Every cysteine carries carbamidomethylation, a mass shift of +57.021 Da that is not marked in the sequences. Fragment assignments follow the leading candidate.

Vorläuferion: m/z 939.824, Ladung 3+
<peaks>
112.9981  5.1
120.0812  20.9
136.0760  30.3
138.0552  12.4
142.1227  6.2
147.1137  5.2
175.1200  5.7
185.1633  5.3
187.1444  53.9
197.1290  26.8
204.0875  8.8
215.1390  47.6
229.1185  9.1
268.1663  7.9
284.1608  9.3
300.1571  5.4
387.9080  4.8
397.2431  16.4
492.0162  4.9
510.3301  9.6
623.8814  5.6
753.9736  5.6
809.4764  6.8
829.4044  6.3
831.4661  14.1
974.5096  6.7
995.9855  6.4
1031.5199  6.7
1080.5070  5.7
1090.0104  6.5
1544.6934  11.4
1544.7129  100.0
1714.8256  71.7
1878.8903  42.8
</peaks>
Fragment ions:
mz,ion
136.08,imm(Y)
175.12,y1
187.14,a2
197.13,b2-H2O
215.14,b2
229.12,LD internal
268.17,GLP internal
300.16,LDA internal
397.24,b4-H2O
510.33,b5-H2O
809.48,b8-H2O
829.40,y15^2
831.47,y7
995.99,y18^2
1031.52,y19^2
1080.51,y20-NH3^2
1544.71,y14
1714.83,y16
Assignment: TILSLLDALYGLPDADEADKNAITER
Probability correct: 0.90
Protein match: Nucleoporin, putative (Tb11.03.0140, Q387F2)
Location: 1153-1178
Order not shown by the fragments: T1-I2, L3-D7, L9-Y10, P13-D19, K20-E25

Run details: The analysed material came from Trypanosoma brucei. Conditions of this sample: material: cells; time: bloodstream form. enzyme=trypsin. Spectra from Q Exactive. Fragment peaks have been charge-reduced to 1+ wherever their charge could be determined.